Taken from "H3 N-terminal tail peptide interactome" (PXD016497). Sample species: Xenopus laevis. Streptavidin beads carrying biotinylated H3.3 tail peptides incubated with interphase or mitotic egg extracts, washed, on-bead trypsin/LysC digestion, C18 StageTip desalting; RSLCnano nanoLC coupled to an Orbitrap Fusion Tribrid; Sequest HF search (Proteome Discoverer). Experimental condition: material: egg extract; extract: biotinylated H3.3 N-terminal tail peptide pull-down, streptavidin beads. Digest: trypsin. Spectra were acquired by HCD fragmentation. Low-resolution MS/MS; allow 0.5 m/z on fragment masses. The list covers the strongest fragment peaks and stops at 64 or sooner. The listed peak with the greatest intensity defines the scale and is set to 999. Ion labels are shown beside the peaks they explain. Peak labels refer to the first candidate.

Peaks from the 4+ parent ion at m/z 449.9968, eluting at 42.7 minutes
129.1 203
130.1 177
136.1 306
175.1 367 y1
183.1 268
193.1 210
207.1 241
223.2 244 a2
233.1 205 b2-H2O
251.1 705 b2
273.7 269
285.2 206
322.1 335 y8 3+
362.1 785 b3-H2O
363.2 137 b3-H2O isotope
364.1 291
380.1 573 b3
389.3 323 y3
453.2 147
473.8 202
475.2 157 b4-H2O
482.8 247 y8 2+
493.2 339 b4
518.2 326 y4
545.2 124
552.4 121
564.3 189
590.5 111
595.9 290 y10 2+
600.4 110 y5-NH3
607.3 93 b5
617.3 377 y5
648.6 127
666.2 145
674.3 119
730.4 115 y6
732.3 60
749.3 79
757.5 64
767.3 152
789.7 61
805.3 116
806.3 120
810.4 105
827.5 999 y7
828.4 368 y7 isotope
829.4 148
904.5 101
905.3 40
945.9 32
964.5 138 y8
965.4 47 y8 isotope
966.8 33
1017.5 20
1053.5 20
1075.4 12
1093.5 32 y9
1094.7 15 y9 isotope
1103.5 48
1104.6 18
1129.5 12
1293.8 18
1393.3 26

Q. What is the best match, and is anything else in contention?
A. HLEINPEHPIVETLR
Reliability: almost certain
Other contenders: -

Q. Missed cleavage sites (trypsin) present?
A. Zero.

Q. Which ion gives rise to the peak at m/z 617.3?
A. Ion: y5. m/z: 617.3. Corresponds to the last 5 residues (VETLR), charge 1+.

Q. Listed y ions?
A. y1, y3, y4, y5, y6, y7, y8, y9 and y10.